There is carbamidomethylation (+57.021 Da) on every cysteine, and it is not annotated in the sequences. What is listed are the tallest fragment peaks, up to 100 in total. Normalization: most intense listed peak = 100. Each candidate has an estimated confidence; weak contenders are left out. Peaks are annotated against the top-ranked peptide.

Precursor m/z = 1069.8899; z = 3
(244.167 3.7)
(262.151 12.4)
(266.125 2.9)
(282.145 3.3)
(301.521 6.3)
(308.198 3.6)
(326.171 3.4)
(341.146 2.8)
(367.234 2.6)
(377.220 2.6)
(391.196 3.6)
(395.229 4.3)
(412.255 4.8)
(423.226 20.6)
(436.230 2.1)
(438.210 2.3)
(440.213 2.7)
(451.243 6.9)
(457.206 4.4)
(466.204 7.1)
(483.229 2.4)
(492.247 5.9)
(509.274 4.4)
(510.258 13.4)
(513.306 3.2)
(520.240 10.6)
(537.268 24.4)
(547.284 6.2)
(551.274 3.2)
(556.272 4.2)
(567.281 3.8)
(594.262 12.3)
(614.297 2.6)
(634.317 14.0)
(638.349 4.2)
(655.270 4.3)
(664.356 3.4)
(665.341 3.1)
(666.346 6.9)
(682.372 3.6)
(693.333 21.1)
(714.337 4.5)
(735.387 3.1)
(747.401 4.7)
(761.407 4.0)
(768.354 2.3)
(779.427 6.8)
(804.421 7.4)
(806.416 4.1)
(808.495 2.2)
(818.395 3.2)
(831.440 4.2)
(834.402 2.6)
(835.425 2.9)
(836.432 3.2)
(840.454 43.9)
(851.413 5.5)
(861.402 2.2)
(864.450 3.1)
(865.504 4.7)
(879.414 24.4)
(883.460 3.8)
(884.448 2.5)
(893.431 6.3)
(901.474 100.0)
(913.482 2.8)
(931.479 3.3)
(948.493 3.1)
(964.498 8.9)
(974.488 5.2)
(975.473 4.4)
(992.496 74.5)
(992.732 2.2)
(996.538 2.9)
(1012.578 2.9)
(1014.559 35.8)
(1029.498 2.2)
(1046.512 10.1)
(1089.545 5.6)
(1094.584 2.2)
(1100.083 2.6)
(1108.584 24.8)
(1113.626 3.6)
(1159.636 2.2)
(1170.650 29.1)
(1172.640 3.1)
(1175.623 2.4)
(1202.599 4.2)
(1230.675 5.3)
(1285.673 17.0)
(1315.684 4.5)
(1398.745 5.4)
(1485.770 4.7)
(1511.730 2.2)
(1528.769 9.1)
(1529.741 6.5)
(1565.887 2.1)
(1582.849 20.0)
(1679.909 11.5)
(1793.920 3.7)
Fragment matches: 262.151 y2, 391.196 y3, 547.284 y5, 634.317 y6, 747.401 y7, 804.421 y8, 901.474 y9, 451.243 y9²⁺, 1014.559 y10, 1113.626 y11, 1170.650 y12, 1285.673 y13, 1398.745 y14, 1582.849 y16, 1679.909 y17, 840.454 y17²⁺, 1793.920 y18, 1108.584 y22²⁺, 466.204 b5, 594.262 b6, 693.333 b7, 879.414 b8, 440.213 b8²⁺, 992.496 b9, 1089.545 b10, 1528.769 b14, 883.460 y9-H2O, 884.448 y9-NH3, 996.538 y10-H2O, 831.440 y17-H2O²⁺, 1100.083 y22-NH3²⁺, 861.402 b8-H2O, 974.488 b9-H2O, 975.473 b9-NH3, 1511.730 b14-NH3, 438.210 a5, 665.341 a7, 851.413 a8, 964.498 a9, 266.125 internal-HQ, 282.145 internal-PPS, 308.198 internal-LPP, 326.171 internal-PLD, 367.234 internal-GVLP, 395.229 internal-PPSL, 423.226 internal-PPLD, 436.230 internal-AHQV, 510.258 internal-PPSLD, 537.268 internal-PPLDN, 551.274 internal-HQVW, 567.281 internal-PPSLDG
Likeliest peptide: GAEAHQVWLPPLDNPPSLDGVLPGLSGVESR 0.99
Modified residues: none | Calculated monoisotopic mass: 3206.6360 Da | Cleavages seen: 21 of 30 | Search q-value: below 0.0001 | Measured neutral mass: 3206.648 Da | Order not shown by the fragments: G1-H5, P11-D13, P16-S17, G27-V28, S30-R31

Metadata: Organism of origin: Streptomyces peucetius subsp. caesius. Protein cleavage by trypsin. Fragmentation by HCD; spectra measured on Q Exactive HF.